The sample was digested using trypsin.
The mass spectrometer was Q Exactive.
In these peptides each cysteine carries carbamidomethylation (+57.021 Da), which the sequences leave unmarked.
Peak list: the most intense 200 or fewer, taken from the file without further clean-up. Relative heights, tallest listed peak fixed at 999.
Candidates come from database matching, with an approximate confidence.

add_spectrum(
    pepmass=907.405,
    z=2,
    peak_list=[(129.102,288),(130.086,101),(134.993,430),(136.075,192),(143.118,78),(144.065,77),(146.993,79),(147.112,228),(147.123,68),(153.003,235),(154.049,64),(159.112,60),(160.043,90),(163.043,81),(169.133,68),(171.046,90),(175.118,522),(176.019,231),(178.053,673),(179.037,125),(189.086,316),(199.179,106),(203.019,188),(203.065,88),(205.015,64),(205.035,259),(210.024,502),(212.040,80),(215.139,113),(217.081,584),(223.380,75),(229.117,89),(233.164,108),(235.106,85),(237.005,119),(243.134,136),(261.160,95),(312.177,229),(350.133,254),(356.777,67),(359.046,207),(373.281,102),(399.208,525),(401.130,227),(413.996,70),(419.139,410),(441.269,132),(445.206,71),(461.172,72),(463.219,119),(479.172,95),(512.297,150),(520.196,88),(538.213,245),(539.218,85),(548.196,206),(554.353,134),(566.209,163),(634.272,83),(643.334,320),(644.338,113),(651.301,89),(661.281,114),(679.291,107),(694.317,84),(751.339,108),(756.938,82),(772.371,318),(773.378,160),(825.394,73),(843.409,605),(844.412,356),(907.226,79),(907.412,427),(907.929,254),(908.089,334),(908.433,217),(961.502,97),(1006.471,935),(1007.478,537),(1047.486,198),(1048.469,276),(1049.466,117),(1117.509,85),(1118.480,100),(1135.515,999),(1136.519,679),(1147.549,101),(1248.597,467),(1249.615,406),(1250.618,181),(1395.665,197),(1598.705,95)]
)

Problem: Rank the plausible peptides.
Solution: SESDFLEYAEMISHR (99%)

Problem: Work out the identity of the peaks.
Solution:
| m/z | ion |
|---|---|
| 175.118 | y1 |
| 312.177 | y2 |
| 399.208 | y3 |
| 512.297 | y4 |
| 643.334 | y5 |
| 772.371 | y6 |
| 843.409 | y7 |
| 1006.471 | y8 |
| 1135.515 | y9 |
| 1248.597 | y10 |
| 1395.665 | y11 |
| 217.081 | b2 |
| 419.139 | b4 |
| 566.209 | b5 |
| 679.291 | b6 |
| 825.394 | y7-H2O |
| 1117.509 | y9-H2O |
| 1118.480 | y9-NH3 |
| 401.130 | b4-H2O |
| 548.196 | b5-H2O |
| 661.281 | b6-H2O |
| 189.086 | a2 |
| 538.213 | a5 |
| 203.065 | int(SD) |
| 215.139 | int(LE-CO) |
| 233.164 | int(FL-CO) |
| 235.106 | int(YA) |
| 243.134 | int(LE) |
| 261.160 | int(FL) |
| 350.133 | int(SDF) |
| 445.206 | int(AEMI) |
| 463.219 | int(SDFL) |
| 479.172 | int(ESDF) |
| 136.075 | imm(Y) |
| 539.218 | a5 M+1 |
| 644.338 | y5 M+1 |
| 773.378 | y6 M+1 |
| 844.412 | y7 M+1 |
| 1007.478 | y8 M+1 |
| 1136.519 | y9 M+1 |

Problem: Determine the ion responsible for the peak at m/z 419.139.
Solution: That peak, m/z 419.139, is b4: the first 4 residues (SESD), charge 1+.